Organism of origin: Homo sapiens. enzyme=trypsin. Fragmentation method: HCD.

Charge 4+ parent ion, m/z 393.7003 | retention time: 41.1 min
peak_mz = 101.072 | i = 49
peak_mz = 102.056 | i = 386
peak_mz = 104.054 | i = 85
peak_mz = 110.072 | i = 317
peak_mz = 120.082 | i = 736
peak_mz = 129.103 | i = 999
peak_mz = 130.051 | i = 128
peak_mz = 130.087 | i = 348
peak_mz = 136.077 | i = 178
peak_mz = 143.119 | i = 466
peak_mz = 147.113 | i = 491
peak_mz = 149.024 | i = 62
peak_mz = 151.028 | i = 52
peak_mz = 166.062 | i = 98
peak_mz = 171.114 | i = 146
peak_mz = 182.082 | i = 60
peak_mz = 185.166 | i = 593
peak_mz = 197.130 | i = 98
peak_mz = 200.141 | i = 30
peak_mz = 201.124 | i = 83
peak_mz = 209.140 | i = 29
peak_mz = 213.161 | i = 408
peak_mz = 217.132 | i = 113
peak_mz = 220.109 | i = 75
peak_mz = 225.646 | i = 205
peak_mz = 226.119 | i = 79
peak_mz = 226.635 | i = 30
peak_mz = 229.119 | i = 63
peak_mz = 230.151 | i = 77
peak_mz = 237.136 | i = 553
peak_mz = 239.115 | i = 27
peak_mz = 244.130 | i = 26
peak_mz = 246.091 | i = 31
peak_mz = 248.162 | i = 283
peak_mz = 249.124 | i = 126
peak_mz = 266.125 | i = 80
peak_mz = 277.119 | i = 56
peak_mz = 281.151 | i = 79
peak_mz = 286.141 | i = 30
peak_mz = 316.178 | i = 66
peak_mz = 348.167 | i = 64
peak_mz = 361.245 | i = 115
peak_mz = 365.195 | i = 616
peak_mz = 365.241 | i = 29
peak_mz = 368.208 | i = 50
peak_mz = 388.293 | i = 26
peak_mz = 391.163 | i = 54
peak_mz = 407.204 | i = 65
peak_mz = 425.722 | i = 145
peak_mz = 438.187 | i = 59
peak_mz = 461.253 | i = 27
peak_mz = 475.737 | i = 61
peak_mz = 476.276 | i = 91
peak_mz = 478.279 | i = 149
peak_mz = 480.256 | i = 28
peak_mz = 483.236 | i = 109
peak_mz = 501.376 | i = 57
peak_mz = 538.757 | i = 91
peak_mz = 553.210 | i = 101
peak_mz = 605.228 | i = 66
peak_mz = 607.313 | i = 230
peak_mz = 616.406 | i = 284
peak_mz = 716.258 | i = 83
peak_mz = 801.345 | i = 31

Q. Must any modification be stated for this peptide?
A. Nope.

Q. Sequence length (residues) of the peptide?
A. Its length is 13 residues.

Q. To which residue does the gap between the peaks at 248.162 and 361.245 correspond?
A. Gap 113.083: leucine or isoleucine (L/I), residue mass 113.084.

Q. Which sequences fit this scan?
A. VHQLEDDKMDITK
Confidence in the match: 99%

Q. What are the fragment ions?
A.
101.072: immonium Q
102.056: immonium E
104.054: immonium M
110.072: immonium H
129.103: y1-18
130.087: y1-17
147.113: y1
209.140: a2
230.151: y2-18
237.136: b2
248.162: y2
348.167: b3-17
361.245: y3
365.195: b3
368.208: y6^2
425.722: y7^2
461.253: b4-17
476.276: y4
478.279: b4
483.236: b8^2
538.757: y9-18^2

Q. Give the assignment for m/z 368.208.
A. You are looking at y6^2 at m/z 368.208, which corresponds to the last 6 residues (KMDITK), charge 2+.

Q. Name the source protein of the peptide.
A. Thyroid receptor-interacting protein 11 (TRIP11, Q15643), residues 543 to 555.

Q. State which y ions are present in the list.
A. y1, y2, y3, y4, y6 and y7.

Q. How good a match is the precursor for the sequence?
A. Expected m/z 393.6988; deviation +3.8 ppm.